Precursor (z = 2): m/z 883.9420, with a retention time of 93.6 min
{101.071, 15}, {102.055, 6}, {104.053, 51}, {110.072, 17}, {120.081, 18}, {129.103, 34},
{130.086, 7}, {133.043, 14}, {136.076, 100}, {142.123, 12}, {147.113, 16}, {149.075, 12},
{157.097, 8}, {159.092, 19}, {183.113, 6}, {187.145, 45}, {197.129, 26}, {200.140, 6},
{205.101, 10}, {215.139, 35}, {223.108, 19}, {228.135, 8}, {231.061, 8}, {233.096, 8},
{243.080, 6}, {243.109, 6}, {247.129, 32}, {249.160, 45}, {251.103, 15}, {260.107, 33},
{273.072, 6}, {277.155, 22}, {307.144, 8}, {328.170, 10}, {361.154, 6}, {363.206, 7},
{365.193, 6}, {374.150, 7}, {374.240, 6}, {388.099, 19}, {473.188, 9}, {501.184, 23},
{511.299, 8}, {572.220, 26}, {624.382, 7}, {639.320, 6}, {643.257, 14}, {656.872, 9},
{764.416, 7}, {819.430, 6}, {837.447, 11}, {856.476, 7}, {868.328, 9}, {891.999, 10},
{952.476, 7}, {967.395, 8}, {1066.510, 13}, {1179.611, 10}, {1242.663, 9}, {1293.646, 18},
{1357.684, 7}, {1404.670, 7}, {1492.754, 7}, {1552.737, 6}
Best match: ITMQNLNDRLASYLD (prob. 70%) or LTMQNLNDRLASYLD (prob. 30%)
Measured neutral mass: 1765.869 Da
Assigned peaks (top candidate):
  101.071 imm(Q)
  104.053 imm(M)
  136.076 imm(Y)
  187.145 a2
  197.129 b2-H2O
  215.139 b2
  247.129 y2
  328.170 b3-H2O
  361.154 internal-TMQ
  374.150 internal-MQN
  819.430 y7-H2O
  837.447 y7
  952.476 y8
  1066.510 y9
  1179.611 y10
  1293.646 y11
  1357.684 b12
  1404.670 y12-NH3
  1552.737 y13

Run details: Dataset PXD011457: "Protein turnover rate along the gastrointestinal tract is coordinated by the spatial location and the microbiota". In terms of species, the sample is from Mus musculus. Sample conditions: fraction: SAX fraction pH 3. The digest was prepared with trypsin. Peptide fragmentation: HCD.